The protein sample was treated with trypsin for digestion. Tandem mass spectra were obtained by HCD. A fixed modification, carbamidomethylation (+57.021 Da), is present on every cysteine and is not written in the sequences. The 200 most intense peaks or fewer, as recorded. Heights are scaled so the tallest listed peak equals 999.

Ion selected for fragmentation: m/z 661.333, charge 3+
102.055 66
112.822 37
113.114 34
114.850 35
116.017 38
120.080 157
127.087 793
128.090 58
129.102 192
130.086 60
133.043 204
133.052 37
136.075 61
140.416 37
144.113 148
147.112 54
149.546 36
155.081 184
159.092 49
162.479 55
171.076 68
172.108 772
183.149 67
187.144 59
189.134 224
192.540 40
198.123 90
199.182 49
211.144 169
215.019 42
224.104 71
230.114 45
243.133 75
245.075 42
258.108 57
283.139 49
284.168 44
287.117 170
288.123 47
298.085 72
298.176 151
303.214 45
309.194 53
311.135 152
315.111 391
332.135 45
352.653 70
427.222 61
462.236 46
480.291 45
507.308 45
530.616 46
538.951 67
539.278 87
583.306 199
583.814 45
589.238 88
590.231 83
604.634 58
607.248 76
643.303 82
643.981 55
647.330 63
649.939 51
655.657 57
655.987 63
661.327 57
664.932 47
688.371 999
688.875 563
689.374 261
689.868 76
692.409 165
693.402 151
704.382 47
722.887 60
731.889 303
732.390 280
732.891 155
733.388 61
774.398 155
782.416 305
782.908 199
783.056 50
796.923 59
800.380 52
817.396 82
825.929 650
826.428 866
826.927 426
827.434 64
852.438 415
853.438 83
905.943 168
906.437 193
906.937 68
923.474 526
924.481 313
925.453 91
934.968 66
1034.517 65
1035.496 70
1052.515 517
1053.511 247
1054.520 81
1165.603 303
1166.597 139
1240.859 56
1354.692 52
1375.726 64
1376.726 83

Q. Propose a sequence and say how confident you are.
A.
1. [Carbamyl]-KCSTSPLLEACEFLRK (0.99)

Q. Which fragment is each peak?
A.
mz,ion
102.055,E immonium
120.080,F immonium
129.102,y1-H2O
130.086,y1-NH3
133.043,C(cam) immonium
144.113,a1
147.112,y1
172.108,b1
183.149,int. PL-CO
211.144,int. PL
243.133,int. LE
298.176,int. SPL
303.214,y2
315.111,b2-NH3
332.135,b2
352.653,b6^2
462.236,y7^2
583.306,y9^2
589.238,b5-H2O
607.248,b5
655.657,parent-NH3^3
655.987,parent-NH3^3+i
661.327,parent^3
688.371,y11^2
688.875,y11^2+i
689.374,y11^2+2i
692.409,y5
722.887,y12-H2O^2
731.889,y12^2
732.390,y12^2+i
732.891,y12^2+2i
733.388,y12^2+3i
782.416,y13^2
817.396,b7
825.929,y14^2
826.428,y14^2+i
826.927,y14^2+2i
827.434,y14^2+3i
852.438,y6
853.438,y6+i
905.943,y15^2
906.437,y15^2+i
906.937,y15^2+2i
923.474,y7
924.481,y7+i
1034.517,y8-H2O
1035.496,y8-NH3
1052.515,y8
1053.511,y8+i
1054.520,y8+2i
1165.603,y9
1166.597,y9+i
1375.726,y11
1376.726,y11+i